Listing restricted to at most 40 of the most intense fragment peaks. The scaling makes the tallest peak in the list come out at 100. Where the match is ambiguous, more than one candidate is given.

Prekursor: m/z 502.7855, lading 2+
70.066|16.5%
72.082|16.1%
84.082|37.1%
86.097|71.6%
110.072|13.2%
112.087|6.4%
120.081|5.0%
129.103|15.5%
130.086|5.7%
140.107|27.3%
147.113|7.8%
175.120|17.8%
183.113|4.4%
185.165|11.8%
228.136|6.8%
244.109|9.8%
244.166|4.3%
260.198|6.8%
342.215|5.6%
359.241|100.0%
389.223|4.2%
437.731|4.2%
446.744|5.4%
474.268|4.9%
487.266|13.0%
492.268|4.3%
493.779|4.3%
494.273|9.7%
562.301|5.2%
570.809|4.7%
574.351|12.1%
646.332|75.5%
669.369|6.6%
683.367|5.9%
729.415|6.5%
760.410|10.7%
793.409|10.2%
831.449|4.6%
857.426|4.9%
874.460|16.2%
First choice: INFRDK[Propionyl]R
Match confidence: probable, 90%
Monoisotopic mass: 1003.5563 Da
Matched intensity: 57%
Cleavages seen: 4 of 6
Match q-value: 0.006
Source protein: Serpin H1 (SERPINH1, P50454)
Residues the ladder does not order: I1-N2, F3-R4
Fragment assignments: 86.097 is immonium L/I, 112.087 is immonium R-NH3, 120.081 is immonium F, 175.120 is y(1), 228.136 is b(2), 342.215 is y(2)-NH3, 359.241 is y(2), 389.223 is y(5) 2+, 437.731 is y(6)-NH3 2+, 474.268 is y(3), 493.779 is p-H2O 2+, 494.273 is p-NH3 2+, 646.332 is b(5), 760.410 is y(5)-NH3, 874.460 is y(6)-NH3

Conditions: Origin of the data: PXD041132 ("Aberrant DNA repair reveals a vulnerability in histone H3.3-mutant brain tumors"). The biological material was derived from Homo sapiens. The study asks how pediatric glioma histone H3.3 mutations (K27M, G34R, G34V) affect histone modifications alongside aberrant DNA repair. U2OS cells expressing SNAP-tagged wild-type or mutant H3.3 were extracted, and histone bands were profiled for post-translational modifications by label-free LC-MS/MS, with solvent blanks included. The protease used was trypsin. For these measurements the instrument was Q Exactive HF and fragmentation was done by HCD.